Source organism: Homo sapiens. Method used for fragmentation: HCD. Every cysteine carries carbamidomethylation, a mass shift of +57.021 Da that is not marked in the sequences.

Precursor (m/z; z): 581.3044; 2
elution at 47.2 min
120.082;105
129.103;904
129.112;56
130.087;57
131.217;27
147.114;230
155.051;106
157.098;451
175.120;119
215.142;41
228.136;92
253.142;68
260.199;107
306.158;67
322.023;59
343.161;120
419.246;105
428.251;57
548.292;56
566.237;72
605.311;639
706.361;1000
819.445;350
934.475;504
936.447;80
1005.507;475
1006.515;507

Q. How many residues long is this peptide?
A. 11 residues.

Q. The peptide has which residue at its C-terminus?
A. The residue is arginine (R).

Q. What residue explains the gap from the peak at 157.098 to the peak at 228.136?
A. Delta = 71.038; match: alanine (A) (residue mass 71.037).

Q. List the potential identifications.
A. GVADLTGELMR
Assignment confidence: very strong

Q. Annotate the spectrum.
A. y1+ at 175.120, y2+ at 306.158, y3+ at 419.246, y4+ at 548.292, y5+ at 605.311, y6+ at 706.361, y7+ at 819.445, y8+ at 934.475, y9+ at 1005.507, b2+ at 157.098, b3+ at 228.136, b4+ at 343.161, a2+ at 129.103, internal LT at 215.142, y9+ 13C at 1006.515

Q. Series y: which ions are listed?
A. y1, y2, y3, y4, y5, y6, y7, y8 and y9.